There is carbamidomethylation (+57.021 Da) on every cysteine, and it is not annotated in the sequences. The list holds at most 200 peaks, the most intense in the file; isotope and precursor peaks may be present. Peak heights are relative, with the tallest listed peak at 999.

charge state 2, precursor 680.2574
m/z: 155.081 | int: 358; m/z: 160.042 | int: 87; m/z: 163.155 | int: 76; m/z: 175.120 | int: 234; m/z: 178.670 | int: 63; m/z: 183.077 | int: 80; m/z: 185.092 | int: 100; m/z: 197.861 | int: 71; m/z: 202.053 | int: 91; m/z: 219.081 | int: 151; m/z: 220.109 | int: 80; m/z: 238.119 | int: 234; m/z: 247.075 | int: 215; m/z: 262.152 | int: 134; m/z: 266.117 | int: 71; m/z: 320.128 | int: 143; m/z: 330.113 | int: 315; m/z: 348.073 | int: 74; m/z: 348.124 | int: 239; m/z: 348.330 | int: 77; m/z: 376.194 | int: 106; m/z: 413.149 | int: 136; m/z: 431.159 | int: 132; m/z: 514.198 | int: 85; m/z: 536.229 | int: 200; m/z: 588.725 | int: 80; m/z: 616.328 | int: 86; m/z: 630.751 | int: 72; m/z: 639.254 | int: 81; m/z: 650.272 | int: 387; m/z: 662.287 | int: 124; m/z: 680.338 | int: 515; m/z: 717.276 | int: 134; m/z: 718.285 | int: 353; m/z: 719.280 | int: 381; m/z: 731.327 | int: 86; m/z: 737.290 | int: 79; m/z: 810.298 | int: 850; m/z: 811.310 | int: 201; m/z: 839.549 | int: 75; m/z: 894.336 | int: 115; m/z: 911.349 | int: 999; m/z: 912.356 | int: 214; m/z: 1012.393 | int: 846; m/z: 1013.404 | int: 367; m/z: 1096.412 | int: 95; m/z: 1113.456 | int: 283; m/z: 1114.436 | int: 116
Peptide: [Formyl]-MSTTTCNCNSR
How sure: fairly high, 85%
Other candidates: MS[Formyl]TTTCNCNSR - very low, 5%
The doubt is over which residue is modified.
Monoisotopic mass: 1358.5013 Da | Precursor mass error: -0.8 ppm | Share of listed intensity explained: 61% | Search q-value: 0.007
Explained peaks (first sequence):
911.349	y7
810.298	y6
1012.393	y8
650.272	y5
1013.404	y8 isotope
330.113	b3-18
1113.456	y9
348.124	b3
175.120	y1
247.075	b2
912.356	y7 isotope
536.229	y4
219.081	a2
320.128	a3
262.152	y2
431.159	b4-18
894.336	y7-17
376.194	y3
1096.412	y9-17
160.042	b1

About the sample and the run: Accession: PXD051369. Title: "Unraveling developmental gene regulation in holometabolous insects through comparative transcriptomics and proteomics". organism=Bombyx mori. Digestion was done with trypsin. Instrument and fragmentation method: Orbitrap Exploris 480, HCD.